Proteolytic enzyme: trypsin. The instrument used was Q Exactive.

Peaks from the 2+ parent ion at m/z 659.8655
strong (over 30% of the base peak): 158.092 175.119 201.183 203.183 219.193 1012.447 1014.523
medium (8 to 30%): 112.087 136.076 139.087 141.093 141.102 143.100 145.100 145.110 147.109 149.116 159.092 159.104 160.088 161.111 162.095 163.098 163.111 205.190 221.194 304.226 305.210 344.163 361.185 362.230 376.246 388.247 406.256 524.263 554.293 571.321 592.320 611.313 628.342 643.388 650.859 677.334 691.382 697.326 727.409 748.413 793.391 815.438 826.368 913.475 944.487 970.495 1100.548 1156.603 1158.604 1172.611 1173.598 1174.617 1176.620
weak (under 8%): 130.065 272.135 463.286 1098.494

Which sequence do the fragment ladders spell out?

Precursor: m/z 659.8655; charge: 2+; neutral mass: 1317.716 Da.

The y ladder begins at 19.018 (water plus a proton) and is read from the C-terminus:
y1 175.119: +156.101 = R
y? 361.185: +186.066 = maybe W, or A + D, or E + G; order not shown
y? 571.321: +210.136 = maybe L/I + P; order not shown
y? 628.342: +57.021 = G
y? 727.409: +99.067 = V
y? 913.475: +186.066 = maybe W, or A + D, or E + G; order not shown
Final y -> MH+: 405.25 = T with the terminal +304.21

From the N-terminus, the b series, with one proton (1.007) as its origin:
b1 406.256: +405.249 = T with the terminal +304.21
b2 463.286: +57.030 = G
b3 592.320: +129.034 = E
b? 748.413: +156.093 = maybe R, or G + V; order not shown

Result: [iTRAQ8plex]-TGEVG[210.136 Da][186.066 Da]R, incomplete where a mass is shown.

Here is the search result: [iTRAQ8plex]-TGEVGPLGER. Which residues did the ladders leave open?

PL accounts for the 210.136 gap (calc. 210.137).
GE accounts for the 186.066 gap (calc. 186.064).
Peptide mass: 1317.720 Da (calculated).

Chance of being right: 99%
Explained peaks: {"y1": 175.119, "y1-NH3": 158.092, "y9": 913.475, "y7": 727.409, "y6": 628.342, "b3": 592.320, "precursor-H2O²⁺": 650.859, "imm R-NH3": 112.087, "y6-NH3": 611.313, "b5": 748.413, "b1": 406.256, "y5-NH3": 554.293, "y5": 571.321, "y3": 361.185, "b2": 463.286}